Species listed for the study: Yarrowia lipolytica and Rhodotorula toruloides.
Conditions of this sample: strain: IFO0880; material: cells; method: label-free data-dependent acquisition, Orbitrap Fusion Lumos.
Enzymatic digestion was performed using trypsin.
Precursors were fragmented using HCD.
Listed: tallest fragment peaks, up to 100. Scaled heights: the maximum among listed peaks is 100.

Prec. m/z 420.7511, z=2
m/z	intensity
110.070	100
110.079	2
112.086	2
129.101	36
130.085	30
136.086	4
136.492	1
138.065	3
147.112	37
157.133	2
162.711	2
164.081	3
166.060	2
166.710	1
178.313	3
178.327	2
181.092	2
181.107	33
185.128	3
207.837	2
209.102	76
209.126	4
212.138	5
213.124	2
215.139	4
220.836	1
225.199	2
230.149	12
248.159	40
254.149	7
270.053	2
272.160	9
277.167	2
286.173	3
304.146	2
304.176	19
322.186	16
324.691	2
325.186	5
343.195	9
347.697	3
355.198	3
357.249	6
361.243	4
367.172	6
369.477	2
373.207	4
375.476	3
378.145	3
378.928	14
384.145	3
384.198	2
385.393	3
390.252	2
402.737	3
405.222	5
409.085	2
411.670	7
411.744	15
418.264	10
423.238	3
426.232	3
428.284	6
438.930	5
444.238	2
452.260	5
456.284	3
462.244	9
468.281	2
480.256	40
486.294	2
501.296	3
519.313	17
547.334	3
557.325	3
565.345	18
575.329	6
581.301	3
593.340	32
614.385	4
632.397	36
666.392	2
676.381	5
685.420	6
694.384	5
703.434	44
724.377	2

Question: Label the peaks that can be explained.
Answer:
m/z 147.11: y1
m/z 248.16: y2
m/z 361.24: y3
m/z 418.26: y4
m/z 519.31: y5
m/z 632.40: y6
m/z 703.43: y7
m/z 209.10: b2
m/z 322.19: b3
m/z 423.24: b4
m/z 480.26: b5
m/z 593.34: b6
m/z 694.38: b7
m/z 347.70: b7++
m/z 129.10: y1-H2O
m/z 130.09: y1-NH3
m/z 230.15: y2-H2O
m/z 501.30: y5-H2O
m/z 614.39: y6-H2O
m/z 685.42: y7-H2O
m/z 304.18: b3-H2O
m/z 405.22: b4-H2O
m/z 462.24: b5-H2O
m/z 575.33: b6-H2O
m/z 676.38: b7-H2O
m/z 181.11: a2
m/z 452.26: a5
m/z 565.35: a6
m/z 666.39: a7
m/z 411.74: precursor-H2O++
m/z 157.13: int. AI-CO
m/z 185.13: int. AI
m/z 215.14: int. IT
m/z 254.15: int. ITG-H2O
m/z 272.16: int. ITG
m/z 286.17: int. AIT
m/z 343.20: int. AITG
m/z 373.21: int. TGLT
m/z 110.07: immonium H

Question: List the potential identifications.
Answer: HAITGLTK (near certain, 99%)

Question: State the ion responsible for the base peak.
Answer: At m/z 110.070 the ion is immonium H, which denotes the immonium ion of histidine.

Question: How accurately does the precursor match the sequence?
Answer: Computed m/z 420.7505, giving +1.4 ppm error.